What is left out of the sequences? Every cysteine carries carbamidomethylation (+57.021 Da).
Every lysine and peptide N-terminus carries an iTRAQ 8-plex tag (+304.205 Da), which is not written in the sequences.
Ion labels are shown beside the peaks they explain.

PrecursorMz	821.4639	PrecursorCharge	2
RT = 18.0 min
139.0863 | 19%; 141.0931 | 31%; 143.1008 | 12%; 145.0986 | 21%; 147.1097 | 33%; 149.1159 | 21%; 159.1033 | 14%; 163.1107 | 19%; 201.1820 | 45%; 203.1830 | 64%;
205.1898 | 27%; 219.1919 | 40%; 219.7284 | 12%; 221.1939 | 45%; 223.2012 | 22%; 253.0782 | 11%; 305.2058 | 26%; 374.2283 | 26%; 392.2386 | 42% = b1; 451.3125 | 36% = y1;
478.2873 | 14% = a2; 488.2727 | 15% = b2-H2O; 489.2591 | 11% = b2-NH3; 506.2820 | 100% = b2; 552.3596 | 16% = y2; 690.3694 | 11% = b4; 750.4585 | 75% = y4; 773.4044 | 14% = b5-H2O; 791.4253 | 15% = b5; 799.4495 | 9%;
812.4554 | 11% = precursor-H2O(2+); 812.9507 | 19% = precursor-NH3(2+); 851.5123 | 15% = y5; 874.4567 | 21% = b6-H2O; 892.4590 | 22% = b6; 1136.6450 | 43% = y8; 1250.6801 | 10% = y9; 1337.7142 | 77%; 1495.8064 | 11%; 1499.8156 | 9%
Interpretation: SNPSTTPTTK, 0.99
Theoretical neutral mass: 1640.9195 Da
Species: Penaeus vannamei
Observed mass: 1640.913 Da
Cleavage: one end was not made by the enzyme

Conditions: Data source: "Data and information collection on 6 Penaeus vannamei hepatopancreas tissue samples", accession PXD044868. Sample: Penaeus vannamei. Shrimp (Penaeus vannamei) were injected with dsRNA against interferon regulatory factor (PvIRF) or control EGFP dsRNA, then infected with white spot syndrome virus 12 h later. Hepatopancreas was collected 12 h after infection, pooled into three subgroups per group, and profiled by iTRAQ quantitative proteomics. Recorded for this sample: material: hepatopancreas; treatment: white spot syndrome virus infection; time: 12 h post infection. The protease used was trypsin. MS/MS acquired on Q Exactive HF.